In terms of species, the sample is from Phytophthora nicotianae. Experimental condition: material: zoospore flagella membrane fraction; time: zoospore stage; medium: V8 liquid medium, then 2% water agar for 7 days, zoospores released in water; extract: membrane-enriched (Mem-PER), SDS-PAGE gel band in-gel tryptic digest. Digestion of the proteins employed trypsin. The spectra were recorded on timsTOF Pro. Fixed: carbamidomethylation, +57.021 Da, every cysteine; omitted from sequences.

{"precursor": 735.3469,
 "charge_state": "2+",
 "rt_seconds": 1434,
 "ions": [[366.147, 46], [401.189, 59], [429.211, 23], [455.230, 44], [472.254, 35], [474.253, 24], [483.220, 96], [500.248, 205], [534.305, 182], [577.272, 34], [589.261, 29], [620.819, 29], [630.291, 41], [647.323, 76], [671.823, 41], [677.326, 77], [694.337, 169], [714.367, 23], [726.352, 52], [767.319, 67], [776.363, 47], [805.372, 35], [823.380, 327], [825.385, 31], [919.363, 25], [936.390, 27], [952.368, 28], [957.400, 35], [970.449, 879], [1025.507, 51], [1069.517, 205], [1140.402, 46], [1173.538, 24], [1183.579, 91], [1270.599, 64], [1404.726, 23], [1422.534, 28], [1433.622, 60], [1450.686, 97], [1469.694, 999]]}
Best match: AGASNVFECPVYR [very high, 99%]
Intensity explained: 76%
Observed mass: 1468.679 Da
Order not shown by the fragments: A1-A3, S4-N5, P10-R13
Peak identities:
| m/z | ion |
|---|---|
| 472.25 | a6 |
| 483.22 | b6-NH3 |
| 500.25 | b6 |
| 534.31 | y4 |
| 630.29 | b7-NH3 |
| 647.32 | b7 |
| 694.34 | y5 |
| 776.36 | b8 |
| 805.37 | y6-H2O |
| 823.38 | y6 |
| 919.36 | b9-NH3 |
| 936.39 | b9 |
| 970.45 | y7 |
| 1069.52 | y8 |
| 1270.60 | y10 |
| 1469.69 | parent |